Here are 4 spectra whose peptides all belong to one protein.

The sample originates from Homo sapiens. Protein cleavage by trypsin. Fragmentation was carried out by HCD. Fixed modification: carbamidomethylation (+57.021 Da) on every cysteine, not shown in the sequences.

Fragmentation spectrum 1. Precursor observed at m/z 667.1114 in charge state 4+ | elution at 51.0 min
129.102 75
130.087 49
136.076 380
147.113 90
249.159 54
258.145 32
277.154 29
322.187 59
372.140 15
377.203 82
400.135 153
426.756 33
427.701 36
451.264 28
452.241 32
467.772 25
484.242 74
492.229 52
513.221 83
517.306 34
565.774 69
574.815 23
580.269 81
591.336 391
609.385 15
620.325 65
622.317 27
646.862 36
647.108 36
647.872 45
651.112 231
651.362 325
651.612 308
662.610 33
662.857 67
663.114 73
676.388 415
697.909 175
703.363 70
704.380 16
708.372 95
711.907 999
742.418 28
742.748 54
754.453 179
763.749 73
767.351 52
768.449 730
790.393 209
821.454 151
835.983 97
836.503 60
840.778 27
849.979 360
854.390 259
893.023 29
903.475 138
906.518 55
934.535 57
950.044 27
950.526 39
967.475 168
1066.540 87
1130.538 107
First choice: RSIRLPETIDLGALYLSM[Oxidation]KDTEK
Posterior probability: 99%
Also possible: none
Ions assigned: [(129.10, "y1-H2O"), (130.09, "y1-NH3"), (136.08, "imm Y"), (147.11, "y1"), (249.16, "internal LY-CO"), (258.15, "y2-H2O"), (277.15, "internal LY"), (377.20, "y3"), (426.76, "b7^2"), (427.70, "y7^2"), (451.26, "b12^3"), (452.24, "y8-CH4SO^2"), (484.24, "y8^2"), (492.23, "y4"), (565.77, "y9^2"), (591.34, "b10^2"), (609.39, "b5-NH3"), (620.33, "y5"), (622.32, "y10^2"), (647.87, "b11^2"), (651.11, "parent-CH4SO^4"), (651.36, "parent-CH4SO^4 isotope"), (651.61, "parent-CH4SO^4 2nd isotope"), (662.61, "parent-H2O^4"), (662.86, "parent-NH3^4"), (676.39, "b12^2"), (703.36, "y6-CH4SO"), (711.91, "b13^2"), (763.75, "b20^3"), (767.35, "y6"), (768.45, "b14^2"), (790.39, "y7-CH4SO"), (849.98, "b15^2"), (854.39, "y7"), (903.48, "y8-CH4SO"), (906.52, "b16^2"), (950.04, "b17^2"), (967.48, "y8"), (1066.54, "y9-CH4SO"), (1130.54, "y9")]

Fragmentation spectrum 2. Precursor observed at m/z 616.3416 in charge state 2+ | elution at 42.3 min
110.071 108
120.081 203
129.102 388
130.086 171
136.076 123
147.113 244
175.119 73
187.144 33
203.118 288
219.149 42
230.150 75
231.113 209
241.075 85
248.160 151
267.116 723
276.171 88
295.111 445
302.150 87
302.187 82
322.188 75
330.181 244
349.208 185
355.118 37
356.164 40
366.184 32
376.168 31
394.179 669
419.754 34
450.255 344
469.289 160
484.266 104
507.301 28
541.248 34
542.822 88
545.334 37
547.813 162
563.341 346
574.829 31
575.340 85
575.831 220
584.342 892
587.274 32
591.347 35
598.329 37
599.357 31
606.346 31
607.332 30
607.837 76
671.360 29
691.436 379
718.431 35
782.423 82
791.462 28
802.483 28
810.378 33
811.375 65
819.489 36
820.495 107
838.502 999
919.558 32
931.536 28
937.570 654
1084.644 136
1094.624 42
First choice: M[Oxidation]FVFKITTTK
Posterior probability: 99%
Also possible: none
Ions assigned: [(120.08, "imm F"), (129.10, "y1-H2O"), (130.09, "y1-NH3"), (147.11, "y1"), (230.15, "y2-H2O"), (231.11, "b2-CH4SO"), (248.16, "y2"), (267.12, "a2"), (276.17, "internal FK"), (295.11, "b2"), (330.18, "b3-CH4SO"), (349.21, "y3"), (366.18, "a3"), (376.17, "b3-H2O"), (394.18, "b3"), (419.75, "y7^2"), (450.26, "y4"), (469.29, "y8^2"), (541.25, "b4"), (542.82, "y9^2"), (545.33, "y5-H2O"), (563.34, "y5"), (584.34, "parent-CH4SO^2"), (607.33, "parent-H2O^2"), (691.44, "y6"), (718.43, "b6-CH4SO"), (782.42, "b6"), (820.50, "y7-H2O"), (838.50, "y7"), (919.56, "y8-H2O"), (937.57, "y8"), (1084.64, "y9")]

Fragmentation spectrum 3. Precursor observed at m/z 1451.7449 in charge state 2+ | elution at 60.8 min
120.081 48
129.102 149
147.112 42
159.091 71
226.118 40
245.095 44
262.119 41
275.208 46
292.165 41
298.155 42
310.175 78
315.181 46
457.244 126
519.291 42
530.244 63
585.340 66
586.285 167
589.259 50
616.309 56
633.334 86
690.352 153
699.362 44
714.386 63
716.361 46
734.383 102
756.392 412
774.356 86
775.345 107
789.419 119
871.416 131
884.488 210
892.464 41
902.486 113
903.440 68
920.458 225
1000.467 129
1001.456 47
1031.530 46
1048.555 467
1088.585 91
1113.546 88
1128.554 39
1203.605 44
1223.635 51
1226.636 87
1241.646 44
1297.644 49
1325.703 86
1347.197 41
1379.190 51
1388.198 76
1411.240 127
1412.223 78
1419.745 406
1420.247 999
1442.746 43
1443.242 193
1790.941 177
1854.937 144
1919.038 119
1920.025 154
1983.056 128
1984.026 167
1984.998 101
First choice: KGSVFNTWKPM[Oxidation]WVVLLEDGIEFYK
Posterior probability: 99%
Also possible: none
Ions assigned: [(120.08, "imm F"), (129.10, "y1-H2O"), (147.11, "y1"), (159.09, "imm W"), (245.10, "internal PM[Oxidation]"), (262.12, "internal FN"), (292.17, "y2-H2O"), (310.18, "y2"), (315.18, "internal WK"), (457.24, "y3"), (519.29, "b5"), (530.24, "internal PM[Oxidation]WV"), (586.29, "y4"), (616.31, "b6-NH3"), (633.33, "b6"), (699.36, "y5"), (716.36, "b7-H2O"), (734.38, "b7"), (756.39, "y6"), (871.42, "y7"), (892.46, "a8"), (903.44, "b8-NH3"), (920.46, "b8"), (1000.47, "y8"), (1031.53, "b9-NH3"), (1048.56, "b9"), (1113.55, "y9"), (1223.64, "b21^2"), (1226.64, "y10"), (1325.70, "y11"), (1379.19, "y23-NH3^2"), (1419.75, "parent-CH4SO^2"), (1420.25, "parent-CH4SO^2 isotope"), (1442.75, "parent-H2O^2"), (1443.24, "parent-NH3^2"), (1790.94, "y15-CH4SO"), (1854.94, "y15"), (1919.04, "y16-CH4SO"), (1983.06, "y16")]

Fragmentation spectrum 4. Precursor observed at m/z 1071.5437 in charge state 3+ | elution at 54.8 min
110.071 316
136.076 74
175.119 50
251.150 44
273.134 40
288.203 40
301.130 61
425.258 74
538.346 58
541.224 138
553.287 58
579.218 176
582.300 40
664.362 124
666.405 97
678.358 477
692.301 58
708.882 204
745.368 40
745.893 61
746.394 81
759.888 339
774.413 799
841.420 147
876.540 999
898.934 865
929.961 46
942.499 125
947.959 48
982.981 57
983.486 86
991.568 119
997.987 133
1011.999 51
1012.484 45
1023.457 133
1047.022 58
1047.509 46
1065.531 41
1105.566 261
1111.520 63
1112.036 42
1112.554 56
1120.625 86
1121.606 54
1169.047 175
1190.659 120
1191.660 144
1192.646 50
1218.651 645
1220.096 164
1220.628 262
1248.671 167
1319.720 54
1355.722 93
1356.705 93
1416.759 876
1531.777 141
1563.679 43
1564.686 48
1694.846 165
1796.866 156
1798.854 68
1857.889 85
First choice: FILREDPAYLHYYDPAGAEDPLGAIHLR
Posterior probability: 99%
Also possible: none
Ions assigned: [(110.07, "imm H"), (136.08, "imm Y"), (175.12, "y1"), (251.15, "internal LH"), (273.13, "internal HY-CO"), (288.20, "y2"), (301.13, "internal HY"), (425.26, "y3"), (538.35, "y4"), (541.22, "internal PAGAED"), (553.29, "b9^2"), (579.22, "internal HYYD"), (582.30, "internal PAYLH"), (666.41, "y6"), (678.36, "b11^2"), (708.88, "y14^2"), (745.37, "internal PAYLHY"), (759.89, "b12^2"), (774.41, "b6"), (841.42, "b13^2"), (876.54, "y8"), (898.93, "b14^2"), (942.50, "b8"), (982.98, "b16^2"), (983.49, "b16^2 isotope"), (991.57, "y9"), (997.99, "y18^2"), (1047.02, "b18^2"), (1065.53, "parent-H2O^3"), (1105.57, "b9"), (1111.52, "b19^2"), (1169.05, "b20^2"), (1190.66, "a10"), (1191.66, "y11"), (1218.65, "b10"), (1220.10, "y22^2"), (1248.67, "y12"), (1319.72, "y13"), (1355.72, "b11"), (1416.76, "y14"), (1531.78, "y15"), (1694.85, "y16"), (1796.87, "b14"), (1857.89, "y17")]

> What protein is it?
Pleckstrin (PLEK, P08567).

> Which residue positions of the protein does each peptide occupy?
KGSVFNTWKPMWVVLLEDGIEFYK (14-37), MFVFKITTTK (66-75), RSIRLPETIDLGALYLSMKDTEK (116-138), FILREDPAYLHYYDPAGAEDPLGAIHLR (266-293).

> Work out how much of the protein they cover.
24%, that is 85 of 350 residues.